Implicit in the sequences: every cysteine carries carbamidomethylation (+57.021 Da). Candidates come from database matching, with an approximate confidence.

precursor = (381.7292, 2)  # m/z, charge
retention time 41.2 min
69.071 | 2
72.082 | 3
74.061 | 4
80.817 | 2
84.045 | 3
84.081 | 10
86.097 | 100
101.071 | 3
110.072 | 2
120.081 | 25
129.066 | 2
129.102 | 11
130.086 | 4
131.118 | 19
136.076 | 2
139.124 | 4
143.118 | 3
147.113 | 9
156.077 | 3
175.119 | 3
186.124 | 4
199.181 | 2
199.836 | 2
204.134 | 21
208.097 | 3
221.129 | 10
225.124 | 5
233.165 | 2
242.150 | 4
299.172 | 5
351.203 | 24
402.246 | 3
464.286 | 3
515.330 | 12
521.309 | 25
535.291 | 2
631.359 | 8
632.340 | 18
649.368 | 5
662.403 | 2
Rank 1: LQGLFGK
Reliability: 99%
Competing matches: none found
Calculated monoisotopic mass: 761.4436 Da; Precursor mass error: +0.4 ppm; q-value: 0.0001; Protein match: Branched-chain amino acid ABC transporter permease (FUT82_10785, A0A0B7GWK1); Residues: 318-324
Explained peaks:
- Q-NH3 immonium, 84.045
- K-NH3 immonium, 84.081
- L/I immonium, 86.097
- Q immonium, 101.071
- F immonium, 120.081
- y1-H2O, 129.102
- y1-NH3, 130.086
- y1, 147.113
- y2-H2O, 186.124
- y2, 204.134
- b2-NH3, 225.124
- b2, 242.150
- b3, 299.172
- y3, 351.203
- y4, 464.286
- y5, 521.309
- y6-NH3, 632.340
- y6, 649.368

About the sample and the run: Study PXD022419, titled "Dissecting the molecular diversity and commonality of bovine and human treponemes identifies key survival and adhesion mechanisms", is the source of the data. Experimental condition: organism: Treponema phagedenis; material: cell pellet. Cleavage enzyme: trypsin. The experiment used Q Exactive as its mass spectrometer.